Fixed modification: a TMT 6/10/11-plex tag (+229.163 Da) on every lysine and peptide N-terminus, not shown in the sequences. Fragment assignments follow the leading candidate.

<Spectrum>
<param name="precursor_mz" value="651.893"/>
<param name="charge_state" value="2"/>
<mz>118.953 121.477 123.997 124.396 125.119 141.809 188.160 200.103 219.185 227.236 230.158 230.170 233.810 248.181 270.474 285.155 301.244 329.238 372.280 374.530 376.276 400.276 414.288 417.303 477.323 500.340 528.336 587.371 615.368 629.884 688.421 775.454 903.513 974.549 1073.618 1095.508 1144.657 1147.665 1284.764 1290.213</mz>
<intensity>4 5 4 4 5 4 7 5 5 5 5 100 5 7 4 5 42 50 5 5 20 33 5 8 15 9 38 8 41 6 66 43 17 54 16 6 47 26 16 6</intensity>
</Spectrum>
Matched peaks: y1 at 376.276; y2 at 477.323; y4 at 688.421; y5 at 775.454; y6 at 903.513; y7 at 974.549; b1 at 329.238; b2 at 400.276; b3 at 528.336; b4 at 615.368; a1 at 301.244; a2 at 372.280; a3 at 500.340; a4 at 587.371; internal-AQ at 200.103; whole tag at 230.170
ID: VAQSPNTK
Assignment confidence: near certain, 99%
Chemical formula: C51[13C]8H101N13[15N]2O17; Calculated monoisotopic mass: 1301.7709 Da; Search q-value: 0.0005; Precursor neutral mass: 1301.771 Da; Residues the ladder does not order: P5-N6

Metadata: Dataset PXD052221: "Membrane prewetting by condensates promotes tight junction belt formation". The sample originates from Canis lupus familiaris. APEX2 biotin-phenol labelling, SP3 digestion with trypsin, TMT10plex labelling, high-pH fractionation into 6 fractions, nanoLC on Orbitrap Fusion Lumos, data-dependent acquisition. Conditions of this sample: strain: MDCK-II. Proteolysis was carried out with trypsin. Instrument used: Orbitrap Fusion Lumos.